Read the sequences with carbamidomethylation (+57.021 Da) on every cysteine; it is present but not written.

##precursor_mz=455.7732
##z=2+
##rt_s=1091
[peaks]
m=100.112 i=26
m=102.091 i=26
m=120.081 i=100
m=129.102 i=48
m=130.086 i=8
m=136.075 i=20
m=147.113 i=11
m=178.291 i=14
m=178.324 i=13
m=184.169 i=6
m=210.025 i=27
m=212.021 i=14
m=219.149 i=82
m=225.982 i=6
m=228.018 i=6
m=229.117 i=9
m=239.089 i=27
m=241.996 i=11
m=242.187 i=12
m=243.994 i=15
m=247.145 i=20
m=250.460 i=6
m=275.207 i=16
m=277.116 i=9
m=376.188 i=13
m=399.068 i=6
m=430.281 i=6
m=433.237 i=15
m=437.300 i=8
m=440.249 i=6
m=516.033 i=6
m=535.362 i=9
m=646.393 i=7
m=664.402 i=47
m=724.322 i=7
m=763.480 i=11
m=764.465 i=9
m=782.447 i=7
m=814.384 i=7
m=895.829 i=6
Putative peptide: FVEFLKK
How sure: near certain, 98%
Formula: C46H71N9O10; Error: -0.6 ppm; Residues whose order the peaks leave open: F4-L5
Matched peaks:
120.081 → F immonium
129.102 → y1-H2O
130.086 → y1-NH3
147.113 → y1
219.149 → a2
229.117 → int VE
242.187 → int LK
247.145 → b2
275.207 → y2
277.116 → int EF
376.188 → b3
535.362 → y4
646.393 → y5-H2O
664.402 → y5
763.480 → y6

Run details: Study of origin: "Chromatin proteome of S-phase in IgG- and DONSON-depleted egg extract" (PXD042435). The sample was obtained from Xenopus laevis. Experimental condition: material: egg extract replicating chromatin; fraction: band 08. Proteins were subjected to digestion with trypsin. The experiment used Orbitrap Fusion Lumos as its mass spectrometer.